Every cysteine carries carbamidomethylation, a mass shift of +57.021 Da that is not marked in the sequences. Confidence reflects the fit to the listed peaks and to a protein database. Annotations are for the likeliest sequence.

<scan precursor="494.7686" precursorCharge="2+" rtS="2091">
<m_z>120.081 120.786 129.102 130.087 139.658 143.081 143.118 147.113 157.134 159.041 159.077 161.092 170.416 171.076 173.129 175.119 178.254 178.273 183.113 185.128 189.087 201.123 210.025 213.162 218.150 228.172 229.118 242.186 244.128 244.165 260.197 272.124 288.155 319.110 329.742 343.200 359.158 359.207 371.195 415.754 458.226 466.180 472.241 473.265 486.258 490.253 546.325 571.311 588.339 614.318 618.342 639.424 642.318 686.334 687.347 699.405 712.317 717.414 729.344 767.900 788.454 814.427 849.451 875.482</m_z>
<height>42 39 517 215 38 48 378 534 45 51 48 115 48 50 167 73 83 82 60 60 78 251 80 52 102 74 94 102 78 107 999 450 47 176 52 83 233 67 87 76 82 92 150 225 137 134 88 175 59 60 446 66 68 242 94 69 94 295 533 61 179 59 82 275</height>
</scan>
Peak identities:
m/z 147.113: y1 +K
m/z 260.197: y2 +I
m/z 490.253: y4 +DD
m/z 618.342: y5 +K
m/z 717.414: y6 +V
m/z 359.207: y6++
m/z 415.754: y7++ +L
m/z 159.041: b1 +(+43.01)-D
m/z 272.124: b2 +L
m/z 371.195: b3 +V
m/z 614.318: b5 +KD
m/z 729.344: b6 +D
m/z 129.102: y1-H2O
m/z 130.087: y1-NH3
m/z 242.186: y2-H2O
m/z 472.241: y4-H2O
m/z 699.405: y6-H2O
m/z 712.317: b6-NH3
m/z 244.128: a2
m/z 343.200: a3
m/z 486.258: precursor-NH3++
m/z 201.123: DI-CO internal
m/z 213.162: LV internal
m/z 228.172: VK internal
m/z 229.118: DI internal
m/z 359.158: KDD internal
m/z 458.226: VKDD internal
Proposed peptides:
#1 (+43.01)-DLVKDDIK (0.90)
Modified residues: carbamylation on the N-terminus; Calculated monoisotopic mass: 987.5237 Da; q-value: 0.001; From protein: Pyruvate dehydrogenase protein X component, mitochondrial (Pdhx, Q8BKZ9); Neutral mass: 987.523 Da; Order not fixed by the main ion series: none

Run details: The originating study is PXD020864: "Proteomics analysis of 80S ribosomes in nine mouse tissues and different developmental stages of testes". The sample was sourced from Mus musculus. Enzyme: trypsin. Tandem mass spectra were obtained on Orbitrap Fusion Lumos by means of HCD fragmentation.